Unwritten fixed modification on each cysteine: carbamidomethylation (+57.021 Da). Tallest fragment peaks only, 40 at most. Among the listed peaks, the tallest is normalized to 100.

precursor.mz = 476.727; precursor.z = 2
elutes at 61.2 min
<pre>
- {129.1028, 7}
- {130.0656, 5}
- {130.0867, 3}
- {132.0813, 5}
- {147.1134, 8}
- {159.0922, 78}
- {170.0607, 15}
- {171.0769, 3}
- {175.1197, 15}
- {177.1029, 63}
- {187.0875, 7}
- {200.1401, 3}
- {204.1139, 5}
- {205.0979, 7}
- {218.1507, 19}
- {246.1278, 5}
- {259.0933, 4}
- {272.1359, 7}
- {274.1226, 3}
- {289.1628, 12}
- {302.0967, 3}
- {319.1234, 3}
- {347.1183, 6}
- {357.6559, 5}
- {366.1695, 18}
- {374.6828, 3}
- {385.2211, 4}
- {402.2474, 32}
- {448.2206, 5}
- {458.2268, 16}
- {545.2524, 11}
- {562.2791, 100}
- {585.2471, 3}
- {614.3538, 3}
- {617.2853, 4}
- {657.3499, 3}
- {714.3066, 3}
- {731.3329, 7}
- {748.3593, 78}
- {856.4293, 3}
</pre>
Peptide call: GFWCLNR [99%]
Elemental formula: C43H61N13O10S
Intensity explained: 80%
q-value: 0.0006
Interpreted peaks:
* 159.09 = Imm-W
* 175.12 = y1+
* 177.10 = a2+
* 187.09 = b2-H2O+
* 205.10 = b2+
* 246.13 = internal CL-CO
* 272.14 = y2-NH3+
* 274.12 = internal CL
* 289.16 = y2+
* 319.12 = internal WC-CO
* 347.12 = internal WC
* 366.17 = y5-NH3++
* 374.68 = y5++
* 385.22 = y3-NH3+
* 402.25 = y3+
* 448.22 = y6++
* 545.25 = y4-NH3+
* 562.28 = y4+
* 731.33 = y5-NH3+
* 748.36 = y5+

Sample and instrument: The sample originates from Homo sapiens. Recorded for this sample: material: nucleus pulposus; treatment: ex vivo explant culture with heavy arginine and lysine in hypoxia (1% oxygen); time: 7 days; medium: arginine- and lysine-free alpha-MEM with 10% dialysed FBS, Arg6 and Lys4. Digestion enzyme: trypsin. The spectra come from Orbitrap Fusion Lumos, and fragmentation was by HCD.